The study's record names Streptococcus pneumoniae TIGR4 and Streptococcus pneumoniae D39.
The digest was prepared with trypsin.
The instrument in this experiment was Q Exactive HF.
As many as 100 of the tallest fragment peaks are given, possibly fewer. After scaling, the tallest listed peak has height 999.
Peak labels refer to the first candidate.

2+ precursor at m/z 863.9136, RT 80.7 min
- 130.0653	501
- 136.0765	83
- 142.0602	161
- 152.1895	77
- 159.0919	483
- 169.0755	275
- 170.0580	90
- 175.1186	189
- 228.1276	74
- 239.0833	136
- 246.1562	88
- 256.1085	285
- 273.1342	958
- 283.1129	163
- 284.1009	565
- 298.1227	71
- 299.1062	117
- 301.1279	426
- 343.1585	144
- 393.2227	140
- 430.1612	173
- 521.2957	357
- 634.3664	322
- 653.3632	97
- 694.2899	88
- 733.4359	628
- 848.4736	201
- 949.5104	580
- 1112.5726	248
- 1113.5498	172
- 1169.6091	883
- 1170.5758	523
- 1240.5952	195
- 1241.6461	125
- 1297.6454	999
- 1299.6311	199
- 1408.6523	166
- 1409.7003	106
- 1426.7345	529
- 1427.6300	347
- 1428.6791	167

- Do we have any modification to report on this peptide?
  Nope.

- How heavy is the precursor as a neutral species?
  1725.813 Da, calculated as (m/z − 1.00728) × 2.

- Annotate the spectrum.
  Imm-Y 136.08
Imm-W 159.09
y1 175.12
y2 246.16
a2 273.13
b2-NH3 284.10
b2 301.13
y3 393.22
y6 634.37
y7 733.44
y9 949.51
y10 1112.57
y13 1297.65

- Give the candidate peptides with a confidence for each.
  NWEGAGYTDVIGAFAR
Confidence: firm

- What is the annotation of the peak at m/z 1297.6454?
  You are looking at y13 at m/z 1297.6454, which corresponds to the last 13 residues (GAGYTDVIGAFAR), charge 1+.